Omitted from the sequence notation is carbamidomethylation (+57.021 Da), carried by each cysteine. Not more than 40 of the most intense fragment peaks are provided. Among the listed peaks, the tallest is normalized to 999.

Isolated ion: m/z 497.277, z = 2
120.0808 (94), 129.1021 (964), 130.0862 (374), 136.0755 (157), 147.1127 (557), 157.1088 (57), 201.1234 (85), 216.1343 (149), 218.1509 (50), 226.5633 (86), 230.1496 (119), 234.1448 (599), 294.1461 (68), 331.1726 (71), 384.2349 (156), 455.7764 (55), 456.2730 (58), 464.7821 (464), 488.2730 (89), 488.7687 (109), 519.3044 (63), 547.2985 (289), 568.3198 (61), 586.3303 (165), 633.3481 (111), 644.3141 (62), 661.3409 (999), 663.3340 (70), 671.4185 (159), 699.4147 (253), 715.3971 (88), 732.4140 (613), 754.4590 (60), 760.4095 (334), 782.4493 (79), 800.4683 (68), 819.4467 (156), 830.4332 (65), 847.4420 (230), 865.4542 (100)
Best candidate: RGLGYNVSK
P(correct): 0.99
Mods: none; Chemical formula: C43H72N14O13; Monoisotopic mass: 992.5403 Da; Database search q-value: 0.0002; Organism: Fervidobacterium pennivorans
Fragment matches:
120.0808 94 ?
129.1021 964 y1-H2O
130.0862 374 y1-NH3
136.0755 157 immonium Y
147.1127 557 y1
157.1088 57 ?
201.1234 85 ?
216.1343 149 y2-H2O
218.1509 50 ?
226.5633 86 ?
230.1496 119 ?
234.1448 599 y2
294.1461 68 ?
331.1726 71 b6^2+
384.2349 156 b4
455.7764 55 ?
456.2730 58 ?
464.7821 464 ?
488.2730 89 precursor-H2O^2+
488.7687 109 precursor-NH3^2+
519.3044 63 a5
547.2985 289 b5
568.3198 61 ?
586.3303 165 ?
633.3481 111 a6
644.3141 62 b6-NH3
661.3409 999 b6
663.3340 70 ?
671.4185 159 ?
699.4147 253 ?
715.3971 88 ?
732.4140 613 a7
754.4590 60 ?
760.4095 334 b7
782.4493 79 ?
800.4683 68 ?
819.4467 156 a8
830.4332 65 ?
847.4420 230 b8
865.4542 100 ?

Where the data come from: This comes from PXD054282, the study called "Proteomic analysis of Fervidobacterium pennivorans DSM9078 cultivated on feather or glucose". Source organism: Fervidobacterium pennivorans DSM 9078. Experimental condition: strain: DSM 9078; genome: CP003260. Enzymatic digestion was performed using trypsin. For these measurements the instrument was Orbitrap Exploris 480.